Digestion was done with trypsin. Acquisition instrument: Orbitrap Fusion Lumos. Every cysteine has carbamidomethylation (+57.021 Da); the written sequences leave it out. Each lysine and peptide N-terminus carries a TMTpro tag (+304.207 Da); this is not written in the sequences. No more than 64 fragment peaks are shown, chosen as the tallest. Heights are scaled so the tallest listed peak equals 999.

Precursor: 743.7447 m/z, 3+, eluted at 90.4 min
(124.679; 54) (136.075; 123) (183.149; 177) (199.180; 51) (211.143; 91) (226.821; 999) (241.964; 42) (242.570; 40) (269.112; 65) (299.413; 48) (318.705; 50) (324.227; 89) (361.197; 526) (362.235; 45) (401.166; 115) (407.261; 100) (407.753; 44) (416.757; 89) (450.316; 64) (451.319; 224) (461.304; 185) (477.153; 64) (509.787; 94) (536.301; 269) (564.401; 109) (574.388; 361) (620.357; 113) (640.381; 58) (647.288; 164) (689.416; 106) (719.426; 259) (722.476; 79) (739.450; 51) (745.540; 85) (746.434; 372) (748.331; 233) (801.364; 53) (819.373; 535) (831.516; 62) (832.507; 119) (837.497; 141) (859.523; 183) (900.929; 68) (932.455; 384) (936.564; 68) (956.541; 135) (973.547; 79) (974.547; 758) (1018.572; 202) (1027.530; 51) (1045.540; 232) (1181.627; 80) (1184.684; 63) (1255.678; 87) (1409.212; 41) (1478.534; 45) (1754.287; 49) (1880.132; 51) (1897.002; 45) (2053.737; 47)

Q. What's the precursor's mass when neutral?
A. 2228.212 Da, found by subtracting 1.00728 from the m/z and multiplying the difference by 3.

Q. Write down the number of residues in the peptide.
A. Peptide length = 18 residues.

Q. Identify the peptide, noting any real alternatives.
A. GVLN(deam)GIDPILIATGNDWR
Probability correct: 99%
Lower-ranked matches: none found

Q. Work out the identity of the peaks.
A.
361.20 → y2
647.29 → y5
748.33 → y6
819.37 → y7
932.46 → y8
1045.54 → y9
1255.68 → y11
362.24 → b1
461.30 → b2
574.39 → b3
689.42 → b4
746.43 → b5
859.52 → b6
974.55 → b7
1184.68 → b9
801.36 → y7-H2O
1027.53 → y9-H2O
956.54 → b7-H2O
183.15 → int. PI-CO
211.14 → int. PI
324.23 → int. PIL
401.17 → int. N(deam)GID

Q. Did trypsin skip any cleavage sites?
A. No.

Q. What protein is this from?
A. 3-hydroxy-3-methylglutaryl coenzyme A reductase (Bd1627, Q6MMK1), residues 263 to 280.